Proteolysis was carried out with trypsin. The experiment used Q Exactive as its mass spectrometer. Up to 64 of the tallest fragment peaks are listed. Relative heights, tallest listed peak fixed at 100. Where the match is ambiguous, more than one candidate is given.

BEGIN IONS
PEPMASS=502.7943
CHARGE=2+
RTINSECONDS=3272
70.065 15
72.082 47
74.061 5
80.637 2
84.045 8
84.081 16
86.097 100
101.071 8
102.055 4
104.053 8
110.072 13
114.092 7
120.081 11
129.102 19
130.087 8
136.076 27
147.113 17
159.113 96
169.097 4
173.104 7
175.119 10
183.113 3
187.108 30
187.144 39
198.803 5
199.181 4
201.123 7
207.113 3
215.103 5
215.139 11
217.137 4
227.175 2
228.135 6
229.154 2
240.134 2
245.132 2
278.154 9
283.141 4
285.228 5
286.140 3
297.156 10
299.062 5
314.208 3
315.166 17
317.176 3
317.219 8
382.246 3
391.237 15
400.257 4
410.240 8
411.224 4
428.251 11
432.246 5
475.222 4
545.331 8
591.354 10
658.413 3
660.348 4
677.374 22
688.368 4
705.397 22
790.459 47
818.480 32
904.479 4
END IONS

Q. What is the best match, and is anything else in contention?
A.
* SVLNSILMK [0.99]

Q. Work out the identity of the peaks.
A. {"y1": 147.113, "y2": 278.154, "y3": 391.237, "y5": 591.354, "y6": 705.397, "y7": 818.480, "b2": 187.108, "y1-H2O": 129.102, "y1-NH3": 130.087, "y6-NH3": 688.368, "b2-H2O": 169.097, "a2": 159.113, "int. SI-H2O": 183.113, "int. IL-CO": 199.181, "int. SI": 201.123, "int. LM-CO": 217.137, "int. IL": 227.175, "int. LN": 228.135, "int. LM": 245.132, "int. LNS-H2O": 297.156, "int. SIL": 314.208, "int. LNS": 315.166, "int. LNSI": 428.251, "imm. V": 72.082, "imm. K-NH3": 84.081, "imm. L/I": 86.097, "imm. M": 104.053}